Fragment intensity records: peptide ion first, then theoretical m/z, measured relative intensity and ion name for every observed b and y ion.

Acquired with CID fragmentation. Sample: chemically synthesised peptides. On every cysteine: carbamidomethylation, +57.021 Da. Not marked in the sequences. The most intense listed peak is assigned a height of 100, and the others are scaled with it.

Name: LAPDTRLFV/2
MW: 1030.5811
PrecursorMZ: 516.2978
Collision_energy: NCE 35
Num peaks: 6
185.128 2 b(2)
424.237 100 y(7) 2+
457.758 10 b(8) 2+
459.756 2 y(8) 2+
498.256 3 b(5)
847.467 8 y(7)

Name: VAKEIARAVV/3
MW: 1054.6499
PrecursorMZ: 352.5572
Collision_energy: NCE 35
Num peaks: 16
118.086 8 y(1)
171.113 4 b(2)
258.169 2 y(5) 2+
271.171 1 b(5) 2+
306.689 18 b(6) 2+
314.711 1 y(6) 2+
384.740 9 b(7) 2+
420.259 5 b(8) 2+
428.250 3 b(4)
443.279 14 y(8) 2+
444.293 6 y(4)
469.793 100 b(9) 2+
478.798 26 y(9) 2+
515.330 6 y(5)
541.334 4 b(5)
768.473 3 b(7)

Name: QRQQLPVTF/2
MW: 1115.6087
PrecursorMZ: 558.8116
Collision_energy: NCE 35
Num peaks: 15
166.086 4 y(1)
267.134 35 y(2)
285.167 2 b(2)
327.688 2 b(5) 2+
376.214 3 b(6) 2+
413.226 2 b(3)
425.748 9 b(7) 2+
463.255 100 y(4)
476.272 90 b(8) 2+
541.284 23 b(4)
576.339 5 y(5)
654.368 88 b(5)
832.456 2 y(7)
850.489 39 b(7)
951.537 3 b(8)

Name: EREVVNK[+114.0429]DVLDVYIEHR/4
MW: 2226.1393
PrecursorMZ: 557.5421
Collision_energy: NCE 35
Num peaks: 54
175.119 7 y(1)
185.440 2 y(4) 3+
221.114 2 y(3) 2+
257.635 1 b(4) 2+
277.656 12 y(4) 2+
286.151 3 b(2)
307.169 1 b(5) 2+
311.159 4 y(7) 3+
312.178 58 y(2)
348.854 1 y(8) 3+
359.188 33 y(5) 2+
362.184 1 b(8) 3+
364.190 2 b(6) 2+
381.877 3 y(9) 3+
395.207 1 b(9) 3+
408.722 58 y(6) 2+
415.194 8 b(3)
432.902 2 b(10) 3+
441.220 57 y(3)
466.235 10 y(7) 2+
471.244 5 b(11) 3+
485.259 27 b(7) 2+
500.932 35 y(11) 3+
504.267 4 b(12) 3+
514.262 37 b(4)
522.777 45 y(8) 2+
538.946 100 y(12) 3+
542.773 15 b(8) 2+
572.311 36 y(9) 2+
592.307 11 b(9) 2+
596.316 7 b(14) 3+
604.992 8 y(14) 3+
613.330 47 b(5)
629.825 65 y(10) 2+
639.330 2 b(15) 3+
648.006 3 y(15) 3+
648.849 15 b(10) 2+
685.016 13 b(16) 3+
700.039 4 y(16) 3+
706.362 67 b(11) 2+
717.368 42 y(5)
727.373 21 b(6)
750.894 13 y(11) 2+
755.897 55 b(12) 2+
807.915 20 y(12) 2+
816.436 9 y(6)
837.428 13 b(13) 2+
857.450 3 y(13) 2+
893.970 3 b(14) 2+
931.463 7 y(7)
958.492 3 b(15) 2+
969.511 3 b(7)
1044.547 1 y(8)
1084.538 2 b(8)